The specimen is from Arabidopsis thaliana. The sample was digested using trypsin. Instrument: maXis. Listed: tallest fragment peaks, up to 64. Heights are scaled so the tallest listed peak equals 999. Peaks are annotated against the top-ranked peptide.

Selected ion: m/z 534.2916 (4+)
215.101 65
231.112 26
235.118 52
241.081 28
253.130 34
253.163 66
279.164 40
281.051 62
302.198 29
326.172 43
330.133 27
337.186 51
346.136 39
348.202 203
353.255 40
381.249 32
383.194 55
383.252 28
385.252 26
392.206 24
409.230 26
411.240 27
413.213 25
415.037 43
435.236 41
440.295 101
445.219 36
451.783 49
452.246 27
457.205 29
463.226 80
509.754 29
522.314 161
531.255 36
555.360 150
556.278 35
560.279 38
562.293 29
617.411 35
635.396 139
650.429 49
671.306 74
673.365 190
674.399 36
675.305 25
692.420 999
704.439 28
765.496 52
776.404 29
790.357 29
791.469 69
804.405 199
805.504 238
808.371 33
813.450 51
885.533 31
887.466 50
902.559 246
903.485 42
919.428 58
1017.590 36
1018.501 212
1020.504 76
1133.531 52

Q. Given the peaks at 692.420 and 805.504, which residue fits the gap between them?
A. Observed difference: 113.084. Matching residue: leucine or isoleucine (L/I). Residue mass: 113.084.

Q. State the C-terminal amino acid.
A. Histidine (H).

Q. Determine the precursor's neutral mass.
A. Computed: 2133.137 Da. Method: (m/z − 1.00728) × 4.

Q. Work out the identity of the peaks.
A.
mz,ion
253.130,y2
409.230,y3
522.314,y4
635.396,y5
692.420,y6
805.504,y7
902.559,y8
451.783,y8 2+
1017.590,y9
215.101,b2
562.293,b5
887.466,b8
1018.501,b9
509.754,b9 2+
235.118,y2-H2O
392.206,y3-NH3
885.533,y8-NH3
903.485,y16-NH3 2+
326.172,int(DPL)
348.202,int(PLH)
381.249,int(PLGI)
383.194,int(DPLG)
440.295,int(GILR)
463.226,int(DPLH)
556.278,int(PDLMV)
560.279,int(PLHPD)
671.306,int(PDLMVD)
673.365,int(PLHPDL)

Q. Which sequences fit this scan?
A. VDPLHPDLMVDPLGILRPH
Reliability: confident, 99%
Competing matches: none

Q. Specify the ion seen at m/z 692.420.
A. What appears at m/z 692.420 is y6, namely the last 6 residues (GILRPH), charge 1+.